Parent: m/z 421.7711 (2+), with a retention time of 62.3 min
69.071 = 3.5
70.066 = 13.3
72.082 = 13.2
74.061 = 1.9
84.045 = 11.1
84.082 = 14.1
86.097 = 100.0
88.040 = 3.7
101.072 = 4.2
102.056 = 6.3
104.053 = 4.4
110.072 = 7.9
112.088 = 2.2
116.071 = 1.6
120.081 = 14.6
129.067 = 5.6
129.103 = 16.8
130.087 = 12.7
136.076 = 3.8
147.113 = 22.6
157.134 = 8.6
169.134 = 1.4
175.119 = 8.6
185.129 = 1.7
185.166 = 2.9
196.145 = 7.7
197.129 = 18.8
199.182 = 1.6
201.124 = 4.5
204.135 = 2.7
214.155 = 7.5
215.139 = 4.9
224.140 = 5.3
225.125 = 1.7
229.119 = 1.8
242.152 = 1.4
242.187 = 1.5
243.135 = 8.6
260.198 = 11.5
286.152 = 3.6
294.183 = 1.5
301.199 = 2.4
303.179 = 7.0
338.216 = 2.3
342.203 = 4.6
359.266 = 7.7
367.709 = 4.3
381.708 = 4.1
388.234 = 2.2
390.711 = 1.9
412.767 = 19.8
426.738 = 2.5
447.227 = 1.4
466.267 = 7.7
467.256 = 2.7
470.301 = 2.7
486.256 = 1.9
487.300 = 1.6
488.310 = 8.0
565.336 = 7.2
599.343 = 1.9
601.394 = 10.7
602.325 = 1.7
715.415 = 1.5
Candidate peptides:
1. QILEVLK (95%)
Modified residues: none
Monoisotopic mass: 841.5273 Da
Precursor error: +0.4 ppm
Backbone bonds with an ion: 5 of 6
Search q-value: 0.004
Measured neutral mass: 841.528 Da
Annotation:
m/z 72.082: Imm-V
m/z 84.045: Imm-E-H2O
m/z 84.082: Imm-K-NH3
m/z 86.097: Imm-L/I
m/z 101.072: a1+
m/z 102.056: Imm-E
m/z 129.103: y1-H2O+
m/z 130.087: y1-NH3+
m/z 147.113: y1+
m/z 201.124: EV-CO internal
m/z 214.155: a2+
m/z 215.139: LE-CO internal
m/z 224.140: b2-H2O+
m/z 225.125: b2-NH3+
m/z 229.119: EV internal
m/z 242.152: b2+
m/z 242.187: y2-H2O+
m/z 243.135: LE internal
m/z 260.198: y2+
m/z 301.199: y5++
m/z 342.203: LEV internal
m/z 359.266: y3+
m/z 412.767: precursor-H2O++
m/z 466.267: b4-H2O+
m/z 467.256: b4-NH3+
m/z 470.301: y4-H2O+
m/z 488.310: y4+
m/z 565.336: b5-H2O+
m/z 601.394: y5+

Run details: The sample under study is from Homo sapiens. Conditions of this sample: time: 7 h; method: label-free. The protease here was trypsin. Note that fragmentation was by HCD.